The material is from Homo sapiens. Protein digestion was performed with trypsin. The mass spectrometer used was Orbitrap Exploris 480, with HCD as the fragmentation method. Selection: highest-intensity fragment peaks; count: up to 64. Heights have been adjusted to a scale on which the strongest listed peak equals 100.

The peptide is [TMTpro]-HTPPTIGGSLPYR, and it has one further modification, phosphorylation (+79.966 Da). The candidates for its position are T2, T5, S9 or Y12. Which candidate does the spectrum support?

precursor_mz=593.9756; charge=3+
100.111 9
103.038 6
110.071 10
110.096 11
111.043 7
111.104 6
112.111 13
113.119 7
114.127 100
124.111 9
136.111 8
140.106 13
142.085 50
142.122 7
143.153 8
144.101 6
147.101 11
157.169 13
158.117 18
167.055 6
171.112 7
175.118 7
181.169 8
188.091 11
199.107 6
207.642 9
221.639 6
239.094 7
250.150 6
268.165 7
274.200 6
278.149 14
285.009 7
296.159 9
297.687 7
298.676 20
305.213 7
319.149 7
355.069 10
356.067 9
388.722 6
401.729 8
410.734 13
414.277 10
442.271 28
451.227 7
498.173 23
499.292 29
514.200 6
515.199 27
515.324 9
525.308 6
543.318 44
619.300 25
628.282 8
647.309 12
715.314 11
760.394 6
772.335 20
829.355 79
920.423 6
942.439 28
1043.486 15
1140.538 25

Placement on Y12 fits y3 at 515.199 and y4 at 628.282; placement on S9 does not. Y12, not T5, is consistent with y3 at 515.199, y7 at 829.355 and y8 at 942.439. Looking at b2 at 543.318, y7 at 829.355 and y8 at 942.439, the match is with Y12, not with T2. The site is Y12: [TMTpro]-HTPPTIGGSLPY[Phospho]R.

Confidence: 0.99
What each peak is:
y7: 829.36
b2: 543.32
b1: 442.27
y8: 942.44
y3: 515.20
y10: 1140.54
y11²⁺: 619.30
y3-NH3: 498.17
y6: 772.34
y9: 1043.49
int(TPP-H2O): 278.15
b5-H2O²⁺: 410.73
y5: 715.31
imm H: 110.07
a1: 414.28
int(TPP): 296.16
a2: 515.32
y4: 628.28
int(IG): 171.11
y1: 175.12
whole tag: 305.21
int(TP): 199.11
b2-H2O: 525.31
b1²⁺: 221.64